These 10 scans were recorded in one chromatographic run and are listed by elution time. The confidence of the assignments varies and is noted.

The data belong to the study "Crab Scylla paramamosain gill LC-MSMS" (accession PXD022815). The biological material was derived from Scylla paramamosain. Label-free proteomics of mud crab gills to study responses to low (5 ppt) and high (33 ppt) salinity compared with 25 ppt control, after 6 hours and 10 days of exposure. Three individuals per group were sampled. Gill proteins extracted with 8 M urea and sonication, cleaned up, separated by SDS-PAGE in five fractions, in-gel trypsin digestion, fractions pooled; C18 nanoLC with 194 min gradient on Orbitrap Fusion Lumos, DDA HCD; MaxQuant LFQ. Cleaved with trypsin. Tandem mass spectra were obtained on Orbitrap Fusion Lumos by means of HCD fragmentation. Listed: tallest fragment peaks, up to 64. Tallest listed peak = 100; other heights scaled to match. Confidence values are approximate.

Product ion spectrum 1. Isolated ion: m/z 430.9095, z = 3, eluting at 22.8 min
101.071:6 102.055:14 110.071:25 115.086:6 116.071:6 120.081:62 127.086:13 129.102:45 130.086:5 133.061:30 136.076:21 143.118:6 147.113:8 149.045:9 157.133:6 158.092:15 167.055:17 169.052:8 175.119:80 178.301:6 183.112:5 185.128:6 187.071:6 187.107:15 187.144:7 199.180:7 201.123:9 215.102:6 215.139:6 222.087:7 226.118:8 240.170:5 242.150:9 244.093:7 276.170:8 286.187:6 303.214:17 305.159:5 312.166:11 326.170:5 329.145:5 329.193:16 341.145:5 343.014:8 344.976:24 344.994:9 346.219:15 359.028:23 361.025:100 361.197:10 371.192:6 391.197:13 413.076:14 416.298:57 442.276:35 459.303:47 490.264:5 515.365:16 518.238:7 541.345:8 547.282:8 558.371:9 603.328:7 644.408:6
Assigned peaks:
175.119  y1
120.081  imm F
459.303  y3
442.276  y3-NH3
329.193  y2-NH3
346.219  y2
158.092  y1-NH3
102.055  imm E
391.197  b3
558.371  y4
541.345  y4-NH3
276.170  b2
490.264  b4
329.145  DVN internal
Proposed sequence: FKDVNEVIK(carb)R
Confidence: 90%
Lower-ranked matches: none found
Cleavages seen: 7 of 9
Protein: aldehyde dehydrogenase (NAD(+)) (O3P69_009466, A0AAW0SVM7)

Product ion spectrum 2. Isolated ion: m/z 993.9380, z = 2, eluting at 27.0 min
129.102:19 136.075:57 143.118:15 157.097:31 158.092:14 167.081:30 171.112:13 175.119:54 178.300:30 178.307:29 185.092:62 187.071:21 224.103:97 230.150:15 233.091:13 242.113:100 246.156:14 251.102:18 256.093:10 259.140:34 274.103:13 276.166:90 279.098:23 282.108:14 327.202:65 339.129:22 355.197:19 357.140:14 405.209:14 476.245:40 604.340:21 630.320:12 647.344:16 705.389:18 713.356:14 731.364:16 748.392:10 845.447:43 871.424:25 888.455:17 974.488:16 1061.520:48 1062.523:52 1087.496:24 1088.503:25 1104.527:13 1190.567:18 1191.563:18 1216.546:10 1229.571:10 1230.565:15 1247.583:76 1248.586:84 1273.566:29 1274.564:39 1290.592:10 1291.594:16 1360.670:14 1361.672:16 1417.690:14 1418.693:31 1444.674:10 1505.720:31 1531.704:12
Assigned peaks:
242.113  PSG internal
224.103  PSG-H2O internal
276.166  y2
136.075  imm Y
175.119  y1
476.245  y4
259.140  y2-NH3
279.098  b2
355.197  PSGL internal
251.102  a2
888.455  y8-CH4SO
647.344  y5
731.364  y6-NH3
357.140  DPSG internal
405.209  y3
158.092  y1-NH3
274.103  GES internal
1104.527  y10-CH4SO
630.320  y5-NH3
256.093  GES-H2O internal
1290.592  y12-CH4SO
748.392  y6
Proposed sequence: YDPSGLGESEGM(ox)TK(carb)AETR
Confidence: 40%
Lower-ranked matches: none found

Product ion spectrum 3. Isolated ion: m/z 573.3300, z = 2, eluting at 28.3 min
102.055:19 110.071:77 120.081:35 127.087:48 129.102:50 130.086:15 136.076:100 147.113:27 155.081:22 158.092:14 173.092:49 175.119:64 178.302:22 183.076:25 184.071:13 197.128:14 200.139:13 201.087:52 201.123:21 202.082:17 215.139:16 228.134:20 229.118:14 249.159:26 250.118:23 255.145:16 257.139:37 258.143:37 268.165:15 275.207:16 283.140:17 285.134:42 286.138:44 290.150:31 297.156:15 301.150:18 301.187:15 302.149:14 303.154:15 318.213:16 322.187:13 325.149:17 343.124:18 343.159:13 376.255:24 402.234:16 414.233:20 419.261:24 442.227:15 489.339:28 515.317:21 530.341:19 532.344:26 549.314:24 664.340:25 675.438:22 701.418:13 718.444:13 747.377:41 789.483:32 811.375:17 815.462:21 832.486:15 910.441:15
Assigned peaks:
201.087  b2
129.102  y1-H2O
173.092  a2
147.113  y1
532.344  y4
183.076  b2-H2O
419.261  y3
815.462  y7-NH3
515.317  y4-NH3
414.233  INSV internal
102.055  a1
301.150  NSV internal
283.140  NSV-H2O internal
318.213  y2
402.234  y3-NH3
832.486  y7
301.187  y2-NH3
130.086  y1-NH3
701.418  y6-NH3
718.444  y6
Proposed sequence: EAINSVLTK(carb)K
Confidence: 90%
Lower-ranked matches: none found
Cleavages seen: 7 of 9
Protein: Oligomycin sensitivity conferral protein (O3P69_018607, A0AAW0T5F9)

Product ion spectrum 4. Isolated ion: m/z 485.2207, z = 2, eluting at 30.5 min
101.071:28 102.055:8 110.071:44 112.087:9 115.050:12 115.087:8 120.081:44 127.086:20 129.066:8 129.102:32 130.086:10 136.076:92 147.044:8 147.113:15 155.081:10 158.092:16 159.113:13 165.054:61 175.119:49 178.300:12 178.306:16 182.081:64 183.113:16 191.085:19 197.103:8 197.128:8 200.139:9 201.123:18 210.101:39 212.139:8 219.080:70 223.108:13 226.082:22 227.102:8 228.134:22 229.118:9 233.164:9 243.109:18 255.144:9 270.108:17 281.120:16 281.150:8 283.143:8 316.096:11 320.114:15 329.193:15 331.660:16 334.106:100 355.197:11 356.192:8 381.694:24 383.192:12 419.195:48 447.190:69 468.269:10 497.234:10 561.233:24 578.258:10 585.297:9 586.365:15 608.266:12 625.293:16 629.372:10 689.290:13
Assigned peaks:
334.106  b3
136.076  imm Y
219.080  b2
447.190  b4
182.081  y1
419.195  a4
101.071  imm Q
561.233  b5
191.085  a2
270.108  b3-CH4SO
625.293  b6-CH4SO
689.290  b6
383.192  b4-CH4SO
316.096  b3-H2O
497.234  b5-CH4SO
155.081  b2-CH4SO
356.192  INQ internal
281.150  y2
Proposed sequence: M(ox)ADINQVY
Confidence: 99%
Lower-ranked matches: none found
Cleavages seen: 6 of 7
Protein: Proteasome subunit alpha type (O3P69_001836, A0AAW0V037)
Peptide ends: one end was not made by the enzyme

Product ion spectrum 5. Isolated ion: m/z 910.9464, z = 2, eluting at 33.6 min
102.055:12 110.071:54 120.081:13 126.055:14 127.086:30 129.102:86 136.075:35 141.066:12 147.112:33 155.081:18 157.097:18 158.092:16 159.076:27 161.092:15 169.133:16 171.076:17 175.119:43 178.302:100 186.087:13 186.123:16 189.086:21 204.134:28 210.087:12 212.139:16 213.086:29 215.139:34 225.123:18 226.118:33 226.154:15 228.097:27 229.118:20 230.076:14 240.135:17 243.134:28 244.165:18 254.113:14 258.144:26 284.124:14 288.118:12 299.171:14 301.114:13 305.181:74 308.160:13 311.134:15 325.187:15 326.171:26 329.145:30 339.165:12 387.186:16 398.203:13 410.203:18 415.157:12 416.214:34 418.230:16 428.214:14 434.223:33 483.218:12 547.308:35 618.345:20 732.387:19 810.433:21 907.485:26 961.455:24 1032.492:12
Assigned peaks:
129.102  y1-H2O
305.181  y3
547.308  y5
416.214  y4-H2O
147.112  y1
434.223  y4
329.145  b4-H2O
204.134  y2
258.144  TGV internal
961.455  y10
189.086  b2
618.345  y6
732.387  y7
240.135  TGV-H2O internal
171.076  b2-H2O
186.123  y2-H2O
387.186  TGVE internal
161.092  a2
299.171  NAL internal
230.076  GGN(deam) internal
428.214  b5-H2O
186.087  AGG internal
301.114  N(deam)NA internal
102.055  imm E
1032.492  y11
288.118  ETG internal
Proposed sequence: TSTGVEITAGGN(deam)NALETGK
Confidence: 90%
Lower-ranked matches: TSTGVEITAGGNN(deam)ALETGK (5%)
Positional isomers that this scan does not fully resolve.
Cleavages seen: 10 of 18
Protein: Voltage-dependent anion-selective channel protein 3 (O3P69_020226, A0AAW0TLF0)

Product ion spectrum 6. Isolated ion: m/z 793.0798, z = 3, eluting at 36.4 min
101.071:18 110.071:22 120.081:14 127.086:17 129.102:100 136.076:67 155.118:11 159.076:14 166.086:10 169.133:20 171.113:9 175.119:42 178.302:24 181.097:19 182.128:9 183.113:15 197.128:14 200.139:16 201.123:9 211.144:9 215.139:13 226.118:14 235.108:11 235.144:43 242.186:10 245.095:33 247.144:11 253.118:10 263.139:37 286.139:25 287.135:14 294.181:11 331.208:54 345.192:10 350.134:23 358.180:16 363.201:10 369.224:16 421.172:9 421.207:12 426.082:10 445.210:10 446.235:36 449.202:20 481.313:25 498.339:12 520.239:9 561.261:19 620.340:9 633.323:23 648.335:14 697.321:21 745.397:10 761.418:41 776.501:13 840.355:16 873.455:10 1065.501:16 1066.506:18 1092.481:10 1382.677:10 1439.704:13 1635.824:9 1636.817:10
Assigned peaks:
175.119  y1
110.071  imm H
101.071  imm Q
369.224  y3
120.081  imm F
159.076  b2
287.135  b3
1439.704  y14
873.455  y8
1382.677  y13
1636.817  y16+i
745.397  y7
1635.824  y16
Proposed sequence: SAQVAATIPVGPSTSHQSFAAPPR
Confidence: 85%
Lower-ranked matches: none found
Cleavages seen: 9 of 23
Protein: Calcified cuticle protein CP19.0 (O3P69_013841, A0AAW0SQU2)
Peptide ends: one end was not made by the enzyme

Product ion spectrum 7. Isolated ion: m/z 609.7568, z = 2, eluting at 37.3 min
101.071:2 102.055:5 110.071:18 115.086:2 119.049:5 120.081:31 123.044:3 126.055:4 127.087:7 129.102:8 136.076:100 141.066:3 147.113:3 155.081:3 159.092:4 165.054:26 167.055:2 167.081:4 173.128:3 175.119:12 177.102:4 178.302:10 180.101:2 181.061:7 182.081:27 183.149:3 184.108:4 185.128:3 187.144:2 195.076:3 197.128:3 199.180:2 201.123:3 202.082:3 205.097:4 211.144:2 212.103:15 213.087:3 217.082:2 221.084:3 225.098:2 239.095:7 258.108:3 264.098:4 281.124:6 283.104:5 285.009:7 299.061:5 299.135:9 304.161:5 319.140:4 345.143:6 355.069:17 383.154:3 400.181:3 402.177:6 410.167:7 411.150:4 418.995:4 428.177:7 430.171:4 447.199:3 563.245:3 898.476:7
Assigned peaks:
136.076  imm Y
120.081  imm F
182.081  y1
299.135  PNS internal
428.177  PNSE internal
281.124  PNS-H2O internal
345.143  y2
102.055  imm E
319.140  FGN internal
430.171  b5-NH3
447.199  b5
101.071  a2
Proposed sequence: AGFGNPNSEYY
Confidence: 60%
Lower-ranked matches: none found

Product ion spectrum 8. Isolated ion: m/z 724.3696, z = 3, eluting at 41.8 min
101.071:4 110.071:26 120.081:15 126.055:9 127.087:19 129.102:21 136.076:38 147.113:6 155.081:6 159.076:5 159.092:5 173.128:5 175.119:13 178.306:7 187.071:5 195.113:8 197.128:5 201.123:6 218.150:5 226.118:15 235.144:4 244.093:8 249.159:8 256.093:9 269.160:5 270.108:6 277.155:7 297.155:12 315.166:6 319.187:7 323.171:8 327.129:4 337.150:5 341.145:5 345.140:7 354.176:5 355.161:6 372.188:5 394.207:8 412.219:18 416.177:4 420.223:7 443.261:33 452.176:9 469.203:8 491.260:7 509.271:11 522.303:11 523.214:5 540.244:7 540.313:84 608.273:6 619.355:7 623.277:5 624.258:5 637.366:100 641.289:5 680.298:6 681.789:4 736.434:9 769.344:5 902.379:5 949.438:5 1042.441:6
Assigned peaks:
637.366  y7
540.313  y6
136.076  imm Y
443.261  y5
129.102  y1-H2O
127.087  PG-CO internal
226.118  PGA internal
297.155  PGAA internal
736.434  y8
249.159  IY-CO internal
394.207  PPGAA internal
323.171  PPGA internal
244.093  GAD internal
469.203  b4-H2O
195.113  PP internal
319.187  y7(2+)
540.244  b5-H2O
345.140  DATG internal
420.223  PPPGA internal
277.155  IY internal
491.260  PPPGAA internal
147.113  y1
201.123  y2-NH3
355.161  b3-NH3
155.081  PG internal
1042.441  b11-H2O
354.176  b3-H2O
372.188  b3
197.128  VP internal
769.344  b8-H2O
902.379  b9
641.289  b6-H2O
159.076  TG internal
187.071  DA internal
218.150  y2
Proposed sequence: EAK(carb)DATGADASVIYVPPPGAAK
Confidence: 30%
Lower-ranked matches: (carb)-EAKDATGADASVIYVPPPGAAK (10%)
Positional isomers that this scan does not fully resolve.

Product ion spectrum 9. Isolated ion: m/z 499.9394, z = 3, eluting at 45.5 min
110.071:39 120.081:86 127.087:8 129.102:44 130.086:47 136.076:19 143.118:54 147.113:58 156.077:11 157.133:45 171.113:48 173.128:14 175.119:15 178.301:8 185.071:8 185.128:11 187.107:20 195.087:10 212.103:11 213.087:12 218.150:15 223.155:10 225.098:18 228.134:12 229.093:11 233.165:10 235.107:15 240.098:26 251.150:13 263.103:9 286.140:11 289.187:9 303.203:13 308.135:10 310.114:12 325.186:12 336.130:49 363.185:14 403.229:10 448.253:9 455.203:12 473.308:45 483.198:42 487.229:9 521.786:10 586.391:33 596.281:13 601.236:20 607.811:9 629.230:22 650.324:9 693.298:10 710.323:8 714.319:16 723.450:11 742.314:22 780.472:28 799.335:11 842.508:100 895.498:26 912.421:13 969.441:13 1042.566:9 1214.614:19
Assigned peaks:
120.081  imm F
147.113  y1
143.118  a2
171.113  b2
130.086  y1-NH3
157.133  AI-CO internal
473.308  y5
129.102  y1-H2O
110.071  imm H
586.391  y6
780.472  y8
895.498  y9
1214.614  y12
235.107  DF-CO internal
912.421  b9
251.150  HI internal
303.203  y3
310.114  DGH internal
228.134  GLG internal
723.450  y7
286.140  IGD internal
185.128  AI internal
195.087  GH internal
223.155  HI-CO internal
521.786  y10(2+)
263.103  DF internal
607.811  y12(2+)
448.253  y9(2+)
1042.566  y10
Proposed sequence: VAIGDFDGHIGLGVK
Confidence: 99%
Lower-ranked matches: none found
Cleavages seen: 10 of 14
Protein: Small ribosomal subunit protein uS5 (O3P69_005122, A0AAW0UA52)
Peptide ends: one end was not made by the enzyme

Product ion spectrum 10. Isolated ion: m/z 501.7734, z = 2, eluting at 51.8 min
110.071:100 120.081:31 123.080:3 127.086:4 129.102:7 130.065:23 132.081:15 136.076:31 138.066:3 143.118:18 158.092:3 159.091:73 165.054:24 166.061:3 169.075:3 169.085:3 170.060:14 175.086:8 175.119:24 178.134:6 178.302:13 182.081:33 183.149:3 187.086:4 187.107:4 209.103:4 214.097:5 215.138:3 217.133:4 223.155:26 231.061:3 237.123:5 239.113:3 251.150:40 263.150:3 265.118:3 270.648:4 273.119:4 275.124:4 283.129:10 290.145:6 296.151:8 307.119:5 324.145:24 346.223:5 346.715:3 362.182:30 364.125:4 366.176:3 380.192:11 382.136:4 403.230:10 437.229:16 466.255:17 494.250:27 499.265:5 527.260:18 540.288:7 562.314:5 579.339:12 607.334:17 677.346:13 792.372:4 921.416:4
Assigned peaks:
110.071  imm H
159.091  imm W
182.081  y1
136.076  imm Y
494.250  b4
143.118  a2
607.334  b5
466.255  a4
437.229  LWH internal
579.339  a5
283.129  y2
265.118  y2-H2O
Proposed sequence: GLWHIITY
Confidence: 55%
Lower-ranked matches: none found